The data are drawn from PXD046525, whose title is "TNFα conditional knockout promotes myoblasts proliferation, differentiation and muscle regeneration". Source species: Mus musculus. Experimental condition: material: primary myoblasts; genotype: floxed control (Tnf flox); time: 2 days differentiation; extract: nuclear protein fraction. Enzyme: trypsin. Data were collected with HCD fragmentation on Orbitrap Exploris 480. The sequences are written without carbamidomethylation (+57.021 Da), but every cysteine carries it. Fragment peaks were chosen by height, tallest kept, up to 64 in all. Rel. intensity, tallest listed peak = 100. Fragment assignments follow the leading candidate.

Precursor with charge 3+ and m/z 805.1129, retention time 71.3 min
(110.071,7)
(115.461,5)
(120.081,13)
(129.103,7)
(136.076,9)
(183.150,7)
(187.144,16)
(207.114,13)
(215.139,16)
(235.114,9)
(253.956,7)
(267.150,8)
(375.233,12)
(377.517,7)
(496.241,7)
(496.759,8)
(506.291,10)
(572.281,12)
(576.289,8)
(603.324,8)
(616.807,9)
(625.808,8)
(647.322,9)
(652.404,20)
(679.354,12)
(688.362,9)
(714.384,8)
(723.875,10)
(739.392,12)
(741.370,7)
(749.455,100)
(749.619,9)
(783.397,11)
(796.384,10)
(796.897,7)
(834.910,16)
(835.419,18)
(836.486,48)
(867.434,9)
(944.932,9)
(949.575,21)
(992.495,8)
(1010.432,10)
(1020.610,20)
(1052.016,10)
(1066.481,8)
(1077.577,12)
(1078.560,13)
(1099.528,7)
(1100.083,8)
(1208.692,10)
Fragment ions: 652.404 y6, 749.455 y7, 375.233 y7++, 836.486 y8, 949.575 y9, 1020.610 y10, 1208.692 y12, 1100.083 y21++, 215.139 b2, 867.434 b8, 1077.577 b10, 603.324 b11++, 129.103 y1-H2O, 688.362 b13-H2O++, 723.875 b14-H2O++, 187.144 a2, 110.071 imm(H), 120.081 imm(F)
Ranked matches:
- LTPFHSPSPLQSTALSPPPLTPK: very likely, 90%
Molecular formula: C112H177N27O32 | Monoisotopic mass: 2412.3053 Da | Precursor error: +4.8 ppm | Bonds covered: 9 of 22 | Source protein: Dedicator of cytokinesis protein 5 (Dock5, B2RY04) | Neutral mass: 2412.317 Da | Residues the ladder does not order: L1-T2, P3-S8, P9-L10, S12-T13, P18-K23